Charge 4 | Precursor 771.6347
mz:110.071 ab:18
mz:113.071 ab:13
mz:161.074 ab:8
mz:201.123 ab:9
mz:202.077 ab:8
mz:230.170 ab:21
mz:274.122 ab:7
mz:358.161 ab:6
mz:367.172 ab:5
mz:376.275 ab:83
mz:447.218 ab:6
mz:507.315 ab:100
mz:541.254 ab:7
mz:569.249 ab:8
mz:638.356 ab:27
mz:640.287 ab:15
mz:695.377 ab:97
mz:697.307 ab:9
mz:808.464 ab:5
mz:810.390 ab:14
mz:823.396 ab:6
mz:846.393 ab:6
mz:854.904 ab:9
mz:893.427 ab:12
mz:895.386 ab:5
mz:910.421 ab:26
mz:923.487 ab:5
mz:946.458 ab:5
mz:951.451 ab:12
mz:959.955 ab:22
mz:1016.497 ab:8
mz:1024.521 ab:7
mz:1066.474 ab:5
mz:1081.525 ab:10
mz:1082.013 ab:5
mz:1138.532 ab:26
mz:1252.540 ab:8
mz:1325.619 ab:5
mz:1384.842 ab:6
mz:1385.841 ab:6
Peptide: IC[Carbamidomethyl]ASHAGLTLGEDGATHQVLEDIGMMK[TMT6plex] 99%
PTMs: carbamidomethylation on C2 and a TMT 6/10/11-plex tag on K27
Calculated mass: 3082.5089 Da
Share of listed intensity explained: 84%
Backbone bonds with an ion: 17 of 26
Precursor neutral mass: 3082.510 Da
Peak identities: 110.071 [immonium H], 230.170 [intact tag], 274.122 [b(2)], 358.161 [int(LED)], 367.172 [int(THQ)], 376.275 [y(1)], 447.218 [b(9)-H2O++], 507.315 [y(2)], 541.254 [a(5)], 569.249 [b(5)], 638.356 [y(3)], 640.287 [b(6)], 695.377 [y(4)], 697.307 [b(7)], 808.464 [y(5)], 810.390 [b(8)], 846.393 [b(17)++], 893.427 [b(9)-H2O], 910.421 [b(18)++], 923.487 [y(6)], 951.451 [b(19)-NH3++], 959.955 [b(19)++], 1016.497 [b(20)++], 1024.521 [b(10)], 1138.532 [b(22)++], 1325.619 [b(13)]

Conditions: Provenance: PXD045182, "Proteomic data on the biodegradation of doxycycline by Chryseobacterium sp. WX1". Sample: Chryseobacterium sp. P567. Sample conditions: strain: WX1; material: cells; time: 24 h; medium: doxycycline degradation medium. Enzyme used for proteolysis: trypsin. Run on Orbitrap Exploris 480, fragmented with HCD.